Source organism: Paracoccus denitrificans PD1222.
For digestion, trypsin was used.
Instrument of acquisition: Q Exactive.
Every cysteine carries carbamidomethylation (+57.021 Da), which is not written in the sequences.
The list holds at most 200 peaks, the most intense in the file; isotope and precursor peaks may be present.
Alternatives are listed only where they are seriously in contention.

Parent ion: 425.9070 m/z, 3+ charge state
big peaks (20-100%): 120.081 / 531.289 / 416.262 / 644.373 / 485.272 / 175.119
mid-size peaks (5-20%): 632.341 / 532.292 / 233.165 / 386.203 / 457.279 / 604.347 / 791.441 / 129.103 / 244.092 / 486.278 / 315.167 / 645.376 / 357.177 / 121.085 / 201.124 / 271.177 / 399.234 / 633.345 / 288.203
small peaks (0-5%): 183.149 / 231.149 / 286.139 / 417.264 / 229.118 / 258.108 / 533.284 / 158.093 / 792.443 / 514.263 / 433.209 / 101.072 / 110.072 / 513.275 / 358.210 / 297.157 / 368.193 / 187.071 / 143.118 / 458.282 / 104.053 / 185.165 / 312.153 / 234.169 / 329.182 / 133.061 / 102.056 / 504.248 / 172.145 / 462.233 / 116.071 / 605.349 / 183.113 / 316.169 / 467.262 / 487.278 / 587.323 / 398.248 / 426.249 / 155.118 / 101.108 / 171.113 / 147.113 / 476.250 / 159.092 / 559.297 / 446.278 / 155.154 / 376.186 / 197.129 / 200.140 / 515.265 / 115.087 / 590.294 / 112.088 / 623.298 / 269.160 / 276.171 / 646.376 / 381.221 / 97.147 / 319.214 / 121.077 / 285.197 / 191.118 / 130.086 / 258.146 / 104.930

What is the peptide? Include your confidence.
  KADAVFIDQIR (confidence 99%)

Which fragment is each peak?
175.119 -> y1 +R, 288.203 -> y2 +I, 416.262 -> y3 +Q, 531.289 -> y4 +D, 644.373 -> y5 +I, 791.441 -> y6 +F, 200.140 -> b2 +KA, 315.167 -> b3 +D, 386.203 -> b4 +A, 485.272 -> b5 +V, 632.341 -> b6 +F, 158.093 -> y1-17, 271.177 -> y2-17, 398.248 -> y3-18, 399.234 -> y3-17, 513.275 -> y4-18, 514.263 -> y4-17, 183.113 -> b2-17, 297.157 -> b3-18, 368.193 -> b4-18, 467.262 -> b5-18, 101.108 -> a1, 172.145 -> a2, 358.210 -> a4, 457.279 -> a5, 604.347 -> a6, 143.118 -> int(AV-28), 171.113 -> int(AV), 187.071 -> int(AD), 201.124 -> int(ID-28), 229.118 -> int(ID), 244.092 -> int(DQ), 258.108 -> int(ADA), 286.139 -> int(DAV), 357.177 -> int(IDQ), 376.186 -> int(FID), 433.209 -> int(DAVF), 504.248 -> int(FIDQ), 101.072 -> imm. Q, 112.088 -> imm. R-17, 120.081 -> imm. F, 121.085 -> imm. F iso1, 316.169 -> b3 iso1, 417.264 -> y3 iso1, 458.282 -> a5 iso1, 486.278 -> b5 iso1, 487.278 -> b5 iso2, 515.265 -> y4-17 iso1, 532.292 -> y4 iso1, 605.349 -> a6 iso1, 633.345 -> b6 iso1, 645.376 -> y5 iso1, 646.376 -> y5 iso2, 792.443 -> y6 iso1

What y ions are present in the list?
y1, y2, y3, y4, y5 and y6.